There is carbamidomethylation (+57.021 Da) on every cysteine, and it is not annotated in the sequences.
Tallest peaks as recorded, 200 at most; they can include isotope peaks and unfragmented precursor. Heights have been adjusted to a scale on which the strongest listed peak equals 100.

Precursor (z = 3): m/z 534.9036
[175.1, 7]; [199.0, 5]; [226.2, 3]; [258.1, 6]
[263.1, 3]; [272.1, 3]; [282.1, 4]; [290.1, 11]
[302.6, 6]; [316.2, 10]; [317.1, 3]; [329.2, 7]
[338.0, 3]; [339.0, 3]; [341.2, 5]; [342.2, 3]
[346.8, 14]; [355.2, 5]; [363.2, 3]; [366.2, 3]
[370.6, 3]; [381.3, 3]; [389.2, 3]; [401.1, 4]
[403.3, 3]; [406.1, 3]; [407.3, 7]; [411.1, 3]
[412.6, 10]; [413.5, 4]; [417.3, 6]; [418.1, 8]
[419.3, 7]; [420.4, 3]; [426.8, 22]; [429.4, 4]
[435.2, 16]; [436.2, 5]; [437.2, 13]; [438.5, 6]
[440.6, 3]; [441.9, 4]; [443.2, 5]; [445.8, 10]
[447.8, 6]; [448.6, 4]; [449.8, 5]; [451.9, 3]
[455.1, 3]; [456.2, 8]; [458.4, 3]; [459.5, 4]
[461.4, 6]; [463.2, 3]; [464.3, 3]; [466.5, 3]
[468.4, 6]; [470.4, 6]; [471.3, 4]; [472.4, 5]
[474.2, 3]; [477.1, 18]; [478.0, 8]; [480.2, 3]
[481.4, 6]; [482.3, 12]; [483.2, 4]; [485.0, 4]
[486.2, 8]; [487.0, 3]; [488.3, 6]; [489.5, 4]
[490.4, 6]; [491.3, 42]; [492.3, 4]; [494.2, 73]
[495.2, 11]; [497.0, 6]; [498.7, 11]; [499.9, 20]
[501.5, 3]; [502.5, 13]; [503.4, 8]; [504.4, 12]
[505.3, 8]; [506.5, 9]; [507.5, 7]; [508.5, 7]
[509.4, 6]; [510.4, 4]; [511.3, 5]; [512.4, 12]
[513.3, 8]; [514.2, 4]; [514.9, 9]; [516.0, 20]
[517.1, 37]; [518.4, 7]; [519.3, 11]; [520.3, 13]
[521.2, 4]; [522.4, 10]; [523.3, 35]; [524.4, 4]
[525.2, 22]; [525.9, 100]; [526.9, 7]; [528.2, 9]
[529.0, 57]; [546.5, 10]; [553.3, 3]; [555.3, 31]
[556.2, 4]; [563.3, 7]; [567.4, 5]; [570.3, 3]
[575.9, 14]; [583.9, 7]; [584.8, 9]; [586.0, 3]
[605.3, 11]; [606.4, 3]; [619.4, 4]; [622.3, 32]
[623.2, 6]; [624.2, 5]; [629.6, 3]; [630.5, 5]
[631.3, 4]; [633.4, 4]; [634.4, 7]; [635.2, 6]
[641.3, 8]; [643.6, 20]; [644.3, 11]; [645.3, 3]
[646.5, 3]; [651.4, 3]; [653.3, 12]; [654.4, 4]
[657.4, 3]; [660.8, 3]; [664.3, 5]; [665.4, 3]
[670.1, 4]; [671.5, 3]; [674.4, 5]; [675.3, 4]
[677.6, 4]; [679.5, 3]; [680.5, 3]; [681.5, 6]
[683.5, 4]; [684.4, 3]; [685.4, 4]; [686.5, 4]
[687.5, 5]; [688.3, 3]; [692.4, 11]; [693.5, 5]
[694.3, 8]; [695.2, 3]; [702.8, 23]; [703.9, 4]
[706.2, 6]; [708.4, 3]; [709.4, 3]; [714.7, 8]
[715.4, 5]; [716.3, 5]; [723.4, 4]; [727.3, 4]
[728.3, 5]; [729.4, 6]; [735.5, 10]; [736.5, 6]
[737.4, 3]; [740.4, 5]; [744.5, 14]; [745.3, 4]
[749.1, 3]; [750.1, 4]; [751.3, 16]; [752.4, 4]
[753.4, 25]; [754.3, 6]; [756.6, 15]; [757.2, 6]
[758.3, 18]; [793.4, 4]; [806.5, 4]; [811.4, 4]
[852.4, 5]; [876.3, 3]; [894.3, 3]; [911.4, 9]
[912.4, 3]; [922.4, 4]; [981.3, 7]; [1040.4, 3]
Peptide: PTVHQECEQGFDR, very strong
Modified residues: only the fixed ones | Calculated monoisotopic mass: 1601.6893 Da | Explained intensity: 30% | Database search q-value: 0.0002 | Order not fixed by the main ion series: none
Marked peaks:
y1	175.1
b2	199.0
y2	290.1
b6++	346.8
b7++	426.8
b4	435.2
b4 M+1	436.2
y3	437.2
b8-H2O++	482.3
b8++	491.3
y4	494.2
y4 M+1	495.2
precursor-H2O+++	529.0
b9++	555.3
b5	563.3
y9++	584.8
y5	622.3
y5 M+1	623.2
y10++	653.3
b6	692.4
b6 M+1	693.5
y11++	702.8
b12++	714.7
y6	751.3
y6 M+1	752.4
y12++	753.4
b7	852.4
y7	911.4
y7 M+1	912.4
b8	981.3
y8	1040.4

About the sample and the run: Recorded for this sample: run type: standard; material: synthetic tryptic peptide pool. Instrument used: Orbitrap Fusion ETD. Fragmentation used: CID. The fragment scans are low resolution (about ±0.5 m/z). Source: synthetic peptides.